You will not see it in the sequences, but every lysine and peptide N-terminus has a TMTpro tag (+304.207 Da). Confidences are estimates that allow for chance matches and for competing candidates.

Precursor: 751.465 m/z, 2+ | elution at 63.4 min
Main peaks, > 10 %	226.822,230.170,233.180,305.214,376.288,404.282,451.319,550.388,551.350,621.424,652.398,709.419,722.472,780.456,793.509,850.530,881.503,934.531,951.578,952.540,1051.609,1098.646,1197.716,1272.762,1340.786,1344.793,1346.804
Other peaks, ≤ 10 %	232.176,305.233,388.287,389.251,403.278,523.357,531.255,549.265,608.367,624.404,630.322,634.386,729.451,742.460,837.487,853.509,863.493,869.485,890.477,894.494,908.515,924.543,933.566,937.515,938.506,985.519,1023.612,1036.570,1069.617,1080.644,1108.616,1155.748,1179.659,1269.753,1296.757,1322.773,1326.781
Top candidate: VFTGATAVK
Chance of being right: 0.99
Modified residues: only the fixed ones
Bonds covered: 8 of 8
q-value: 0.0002
Source protein: Signal peptide peptidase (sppA, Q6MP04)
Residues: 219-227
Species: Bdellovibrio bacteriovorus
Observed mass: 1500.915 Da
Ions assigned:
404.282  b1
451.319  y1
1098.646  y8
952.540  b7
1051.609  b8
551.350  b2
550.388  y2
722.472  y4
376.288  a1
850.530  y6
780.456  b5
621.424  y3
881.503  b6
951.578  y7
305.214  cleaved tag
652.398  b3
709.419  b4
934.531  b7-H2O
793.509  y5
742.460  prec-H2O^2
863.493  b6-H2O
1023.612  a8
523.357  a2
933.566  y7-H2O
1080.644  y8-H2O
924.543  a7
853.509  a6
634.386  b3-H2O
624.404  a3

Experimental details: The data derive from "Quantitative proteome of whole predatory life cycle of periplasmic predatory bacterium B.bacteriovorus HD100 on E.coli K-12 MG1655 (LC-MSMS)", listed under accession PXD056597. Sample source (organism): Bdellovibrio bacteriovorus HD100. Experimental condition: strain: HD100 and K-12 MG1655; material: cell pellet; genotype: wild type; medium: Ca/HEPES buffer. The digest was prepared with trypsin. For these measurements the instrument was Orbitrap Fusion Lumos.